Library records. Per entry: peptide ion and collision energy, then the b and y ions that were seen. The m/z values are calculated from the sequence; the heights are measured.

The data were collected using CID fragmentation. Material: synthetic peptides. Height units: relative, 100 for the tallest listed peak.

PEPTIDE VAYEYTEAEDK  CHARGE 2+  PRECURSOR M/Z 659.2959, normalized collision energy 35
(262.140 : 8) [y_2] (334.176 : 10) [b_3] (391.182 : 6) [y_3]
(428.190 : 2) [y_7++] (462.219 : 16) [y_4] (463.219 : 27) [b_4]
(574.243 : 100) [y_9++] (591.262 : 16) [y_5] (609.762 : 4) [y_10++]
(626.282 : 32) [b_5] (692.310 : 41) [y_6] (727.330 : 7) [b_6]
(855.373 : 74) [y_7] (856.372 : 36) [b_7] (927.409 : 7) [b_8]
(984.416 : 39) [y_8] (1056.452 : 10) [b_9] (1147.479 : 61) [y_9]
(1171.479 : 6) [b_10] (1218.516 : 7) [y_10]

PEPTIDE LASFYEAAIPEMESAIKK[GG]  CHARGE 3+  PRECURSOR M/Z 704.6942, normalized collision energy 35
(261.156 : 2) [y_1] (272.160 : 5) [b_3] (389.251 : 6) [y_2]
(419.229 : 2) [b_4] (460.747 : 4) [y_7++] (502.335 : 10) [y_3]
(525.268 : 1) [y_8++] (573.372 : 100) [y_4] (582.292 : 6) [b_5]
(630.337 : 20) [y_10++] (660.404 : 21) [y_5] (665.855 : 15) [y_11++]
(765.895 : 28) [y_13++] (782.372 : 14) [b_7] (789.446 : 10) [y_6]
(847.427 : 49) [y_14++] (853.409 : 13) [b_8] (920.487 : 21) [y_7]
(926.464 : 2) [b_17++] (964.477 : 71) [y_16++] (966.493 : 20) [b_9]
(999.996 : 32) [y_17++] (1049.530 : 2) [y_8] (1146.582 : 46) [y_9]
(1192.589 : 1) [b_11] (1259.666 : 2) [y_10]

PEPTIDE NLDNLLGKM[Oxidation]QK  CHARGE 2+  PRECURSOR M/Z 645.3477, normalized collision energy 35
(228.134 : 21) [b_2] (343.161 : 12) [b_3] (417.249 : 4) [y_7++]
(422.207 : 33) [y_3] (457.204 : 17) [b_4] (474.271 : 58) [y_8++]
(508.266 : 4) [b_9++] (531.784 : 62) [y_9++] (550.302 : 12) [y_4]
(570.288 : 46) [b_5] (572.295 : 8) [b_10++] (588.326 : 25) [y_10++]
(607.323 : 100) [y_5] (683.372 : 21) [b_6] (720.407 : 71) [y_6]
(833.491 : 21) [y_7] (868.489 : 12) [b_8] (947.534 : 33) [y_8]
(1015.524 : 8) [b_9] (1062.561 : 38) [y_9] (1143.583 : 12) [b_10]

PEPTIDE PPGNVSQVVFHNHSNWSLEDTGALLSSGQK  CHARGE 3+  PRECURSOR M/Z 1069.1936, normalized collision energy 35
(332.193 : 3) [y_3] (366.177 : 5) [b_4] (366.716 : 1) [y_7++]
(402.235 : 2) [y_8++] (419.225 : 7) [y_4] (430.745 : 1) [y_9++]
(465.246 : 12) [b_5] (481.269 : 2) [y_10++] (506.257 : 34) [y_5]
(552.278 : 3) [b_6] (581.804 : 12) [b_11++] (603.304 : 2) [y_12++]
(619.341 : 22) [y_6] (638.825 : 11) [b_12++] (659.846 : 4) [y_13++]
(680.336 : 7) [b_7] (703.362 : 4) [y_14++] (707.355 : 31) [b_13++]
(732.425 : 19) [y_7] (750.871 : 18) [b_14++] (779.405 : 20) [b_8]
(796.402 : 7) [y_15++] (803.462 : 15) [y_8] (807.892 : 29) [b_15++]
(853.423 : 7) [y_16++] (860.484 : 42) [y_9] (878.473 : 48) [b_9]
(896.939 : 10) [y_17++] (900.932 : 70) [b_16++] (944.448 : 31) [b_17++]
(961.531 : 100) [y_10] (965.469 : 35) [y_18++] (1000.990 : 30) [b_18++]
(1022.490 : 29) [y_19++] (1025.542 : 56) [b_10] (1076.558 : 24) [y_11]
(1091.020 : 15) [y_20++] (1123.025 : 91) [b_20++] (1162.600 : 35) [b_11]
(1164.554 : 43) [y_21++] (1173.549 : 15) [b_21++] (1202.059 : 21) [b_22++]
(1205.601 : 58) [y_12] (1214.088 : 14) [y_22++] (1237.578 : 43) [b_23++]
(1263.622 : 15) [y_23++] (1276.643 : 24) [b_12] (1294.120 : 29) [b_24++]
(1318.685 : 43) [y_13] (1327.651 : 7) [y_24++] (1350.662 : 54) [b_25++]
(1371.167 : 22) [y_25++] (1394.178 : 20) [b_26++] (1405.717 : 65) [y_14]
(1413.702 : 12) [b_13] (1420.702 : 11) [y_26++] (1437.694 : 13) [b_27++]
(1466.205 : 13) [b_28++] (1477.723 : 11) [y_27++] (1500.734 : 3) [b_14]
(1506.234 : 8) [y_28++] (1530.234 : 11) [b_29++] (1554.760 : 10) [y_29++]
(1591.796 : 23) [y_15] (1614.777 : 2) [b_15] (1705.839 : 18) [y_16]
(1792.871 : 20) [y_17] (1929.930 : 8) [y_18]

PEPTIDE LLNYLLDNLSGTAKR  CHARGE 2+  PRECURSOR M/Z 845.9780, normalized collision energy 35
(341.218 : 8) [b_3] (374.251 : 8) [y_3] (504.282 : 15) [b_4]
(532.320 : 23) [y_5] (617.366 : 23) [b_5] (619.352 : 46) [y_6]
(675.872 : 8) [y_12++] (732.436 : 46) [y_7] (789.436 : 15) [y_14++]
(961.506 : 77) [y_9] (1072.604 : 8) [b_9] (1074.590 : 100) [y_10]
(1187.674 : 38) [y_11] (1350.738 : 8) [y_12]

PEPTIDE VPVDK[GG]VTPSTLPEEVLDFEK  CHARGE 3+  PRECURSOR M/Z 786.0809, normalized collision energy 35
(276.155 : 1) [y_2] (296.197 : 1) [b_3] (411.224 : 2) [b_4]
(423.224 : 6) [y_3] (427.243 : 2) [b_7++] (475.769 : 1) [b_8++]
(504.748 : 1) [y_8++] (519.285 : 3) [b_9++] (538.251 : 12) [y_4]
(553.274 : 66) [y_9++] (569.809 : 5) [b_10++] (609.816 : 8) [y_10++]
(626.351 : 60) [b_11++] (651.335 : 9) [y_5] (653.362 : 6) [b_5]
(674.877 : 1) [b_12++] (703.856 : 3) [y_12++] (739.398 : 3) [b_13++]
(750.403 : 6) [y_6] (752.430 : 23) [b_6] (802.906 : 4) [y_14++]
(803.920 : 3) [b_14++] (852.441 : 2) [y_15++] (853.478 : 21) [b_7]
(879.446 : 9) [y_7] (909.996 : 6) [b_16++] (950.531 : 1) [b_8]
(967.509 : 7) [b_17++] (973.509 : 2) [y_16++] (1008.488 : 5) [y_8]
(1031.023 : 1) [y_17++] (1037.563 : 2) [b_9] (1080.557 : 1) [y_18++]
(1105.541 : 100) [y_9] (1138.610 : 3) [b_10] (1218.625 : 3) [y_10]
(1251.694 : 20) [b_11] (1319.673 : 1) [y_11]

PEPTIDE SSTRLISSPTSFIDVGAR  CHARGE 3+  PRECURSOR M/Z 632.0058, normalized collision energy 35
(246.156 : 6) [y_2] (303.178 : 27) [y_3] (315.682 : 5) [y_6++]
(329.698 : 3) [b_6++] (373.214 : 3) [b_7++] (389.216 : 7) [y_7++]
(402.246 : 100) [y_4] (416.730 : 5) [b_8++] (432.220 : 5) [b_4]
(465.256 : 6) [b_9++] (483.256 : 2) [y_9++] (515.780 : 22) [b_10++]
(517.273 : 83) [y_5] (531.783 : 56) [y_10++] (545.304 : 12) [b_5]
(559.296 : 22) [b_11++] (575.299 : 20) [y_11++] (618.815 : 23) [y_12++]
(630.357 : 2) [y_6] (658.388 : 24) [b_6] (675.357 : 9) [y_13++]
(689.372 : 53) [b_13++] (731.899 : 11) [y_14++] (745.420 : 14) [b_7]
(746.886 : 19) [b_14++] (777.425 : 36) [y_7] (796.420 : 31) [b_15++]
(809.949 : 3) [y_15++] (824.931 : 18) [b_16++] (832.452 : 44) [b_8]
(864.457 : 22) [y_8] (929.505 : 2) [b_9] (965.505 : 7) [y_9]
(1030.553 : 6) [b_10] (1062.558 : 5) [y_10] (1117.585 : 4) [b_11]
(1264.653 : 3) [b_12]

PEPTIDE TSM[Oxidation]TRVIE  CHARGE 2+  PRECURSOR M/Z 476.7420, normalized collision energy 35
(148.060 : 31) [y_1] (189.087 : 17) [b_2] (261.145 : 38) [y_2]
(297.139 : 1) [b_5++] (309.184 : 1) [y_5++] (336.122 : 3) [b_3]
(346.673 : 27) [b_6++] (360.213 : 7) [y_3] (382.702 : 29) [y_6++]
(403.215 : 87) [b_7++] (426.218 : 20) [y_7++] (437.170 : 8) [b_4]
(516.314 : 8) [y_4] (593.271 : 20) [b_5] (617.362 : 32) [y_5]
(692.340 : 85) [b_6] (764.397 : 47) [y_6] (805.424 : 100) [b_7]
(851.429 : 2) [y_7]